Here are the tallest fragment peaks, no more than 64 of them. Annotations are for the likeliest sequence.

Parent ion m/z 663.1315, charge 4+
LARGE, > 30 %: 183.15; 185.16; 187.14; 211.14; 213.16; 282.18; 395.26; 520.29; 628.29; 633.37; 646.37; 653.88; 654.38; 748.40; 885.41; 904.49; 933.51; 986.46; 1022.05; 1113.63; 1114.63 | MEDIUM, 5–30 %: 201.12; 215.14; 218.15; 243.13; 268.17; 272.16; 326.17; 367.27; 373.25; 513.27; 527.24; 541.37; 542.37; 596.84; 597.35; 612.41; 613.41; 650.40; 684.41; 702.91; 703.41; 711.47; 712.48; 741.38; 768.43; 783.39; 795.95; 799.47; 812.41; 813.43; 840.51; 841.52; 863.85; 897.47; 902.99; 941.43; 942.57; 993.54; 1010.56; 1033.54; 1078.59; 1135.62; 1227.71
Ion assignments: {"373.25": "y3", "520.29": "y4", "633.37": "y5", "748.40": "y6", "904.49": "y8", "1033.54": "y9", "993.54": "y18(2+)", "1022.05": "y19(2+)", "1078.59": "y20(2+)", "213.16": "b2", "702.91": "b14(2+)", "684.41": "y6-CH4SO", "185.16": "a2", "268.17": "internal VPA", "282.18": "internal PAL", "326.17": "internal PEV", "395.26": "internal PALI", "703.41": "b14(2+) 13C"}
Best match: IVPALIGASSLRPEVIEGVDLM[Oxidation]VVR
Reliability: high, 90%
Runners-up: none in contention
Molecular formula: C118H205N31O35S | Theoretical neutral mass: 2648.4935 Da | Error: +1.3 ppm | Share of listed intensity explained: 33% | Bond coverage: 11 of 24 | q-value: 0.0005 | Precursor neutral mass: 2648.497 Da | Order taken from the database: I1-V2, P3-L5, A8-E14, V15-I16, G18-V19, V23-R25

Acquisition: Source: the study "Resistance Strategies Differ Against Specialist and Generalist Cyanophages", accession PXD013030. Sample conditions: organism: Synechococcus; treatment: uninfected. Enzyme used for proteolysis: trypsin. Precursors were fragmented using HCD; instrument: Q Exactive.